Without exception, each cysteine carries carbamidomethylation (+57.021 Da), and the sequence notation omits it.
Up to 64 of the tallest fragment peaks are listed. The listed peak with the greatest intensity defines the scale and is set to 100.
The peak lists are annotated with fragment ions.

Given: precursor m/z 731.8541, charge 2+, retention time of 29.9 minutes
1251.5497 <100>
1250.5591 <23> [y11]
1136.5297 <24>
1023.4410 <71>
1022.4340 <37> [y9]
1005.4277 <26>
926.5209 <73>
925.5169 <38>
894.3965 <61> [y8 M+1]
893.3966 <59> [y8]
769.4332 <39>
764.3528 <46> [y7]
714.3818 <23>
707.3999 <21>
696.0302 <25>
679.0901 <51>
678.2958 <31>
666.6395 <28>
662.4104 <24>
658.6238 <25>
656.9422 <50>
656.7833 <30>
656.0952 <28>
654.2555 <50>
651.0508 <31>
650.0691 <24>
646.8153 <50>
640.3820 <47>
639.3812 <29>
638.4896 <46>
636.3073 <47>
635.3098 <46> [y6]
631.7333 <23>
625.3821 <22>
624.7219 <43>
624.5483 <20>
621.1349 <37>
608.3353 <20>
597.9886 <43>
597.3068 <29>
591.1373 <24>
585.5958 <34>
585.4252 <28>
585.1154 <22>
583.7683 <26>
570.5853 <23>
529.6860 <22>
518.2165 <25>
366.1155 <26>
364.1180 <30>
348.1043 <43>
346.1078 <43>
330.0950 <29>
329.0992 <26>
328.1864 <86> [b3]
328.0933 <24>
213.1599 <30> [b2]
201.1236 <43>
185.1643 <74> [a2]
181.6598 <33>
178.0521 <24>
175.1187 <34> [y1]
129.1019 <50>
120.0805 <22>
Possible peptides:
1) LVDLEEEGTSQSR, 0.99
Formula: C59H99N17O26
Precursor error: -0.7 ppm
Bonds covered: 7 of 12
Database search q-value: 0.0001
Protein: Synaptopodin (Synpo, Q8CC35)
Neutral mass: 1461.694 Da
Residues whose order the peaks leave open: L1-V2, G8-S12

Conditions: Sample: Mus musculus. Sample details: material: keratinocytes; genotype: Cre-inducible TurboID-MAP3K1 transgenic. Cleavage enzyme: trypsin. MS instrument: Orbitrap Eclipse | fragmentation: HCD.